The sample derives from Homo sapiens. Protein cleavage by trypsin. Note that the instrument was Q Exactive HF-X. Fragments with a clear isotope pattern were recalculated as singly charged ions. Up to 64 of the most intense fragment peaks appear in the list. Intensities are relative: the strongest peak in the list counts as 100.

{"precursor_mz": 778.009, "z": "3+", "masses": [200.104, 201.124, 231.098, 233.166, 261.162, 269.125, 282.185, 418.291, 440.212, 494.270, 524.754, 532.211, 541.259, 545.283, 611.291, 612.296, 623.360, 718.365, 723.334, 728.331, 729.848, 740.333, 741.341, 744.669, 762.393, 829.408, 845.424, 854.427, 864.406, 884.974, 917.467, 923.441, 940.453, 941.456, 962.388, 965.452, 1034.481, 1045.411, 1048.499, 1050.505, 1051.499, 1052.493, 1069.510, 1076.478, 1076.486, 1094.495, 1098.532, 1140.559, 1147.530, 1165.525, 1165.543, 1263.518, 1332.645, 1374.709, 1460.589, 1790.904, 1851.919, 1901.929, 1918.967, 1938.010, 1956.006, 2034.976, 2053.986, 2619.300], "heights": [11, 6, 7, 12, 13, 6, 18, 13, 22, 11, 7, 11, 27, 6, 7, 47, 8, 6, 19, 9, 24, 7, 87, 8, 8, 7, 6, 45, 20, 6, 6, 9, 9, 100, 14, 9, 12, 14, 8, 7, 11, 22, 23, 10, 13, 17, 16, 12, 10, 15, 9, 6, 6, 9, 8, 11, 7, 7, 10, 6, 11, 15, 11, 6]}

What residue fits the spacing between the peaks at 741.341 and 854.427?
Gap of 113.086 observed, consistent with residue mass 113.084 for leucine or isoleucine (L/I).

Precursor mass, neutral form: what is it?
That works out to 2331.005 Da: (m/z − 1.00728) × 3.

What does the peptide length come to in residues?
Length: 20 residues.

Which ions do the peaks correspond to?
{"440.21": "y3", "541.26": "y4", "612.30": "y5", "741.34": "y6", "854.43": "y7", "941.46": "y8", "1069.51": "y9", "1140.56": "y10", "962.39": "b8", "532.21": "b9 2+", "1263.52": "b11", "723.33": "y6-H2O", "923.44": "y8-H2O", "1051.50": "y9-H2O", "1052.49": "y9-NH3", "864.41": "b8-H3PO4", "965.45": "b9-H3PO4", "1045.41": "b9-H2O", "1094.50": "b10-H3PO4", "1165.53": "b11-H3PO4", "1460.59": "b13-H2O", "200.10": "internal AQ", "201.12": "internal SL", "231.10": "internal TE"}

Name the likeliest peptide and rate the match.
DAS[+79.9663]FEK[+4.0251]EATEAQSLEATC[+57.0215]EK[+4.0251], probability 0.99

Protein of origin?
Melanoma inhibitory activity protein 2 (MIA2, Q96PC5), residues 722 to 741.

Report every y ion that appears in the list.
y3, y4, y5, y6, y7, y8, y9 and y10.

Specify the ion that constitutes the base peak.
The ion y8 accounts for m/z 941.456: the last 8 residues (SLEATCEK), charge 1+.

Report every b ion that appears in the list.
b8, b9 and b11.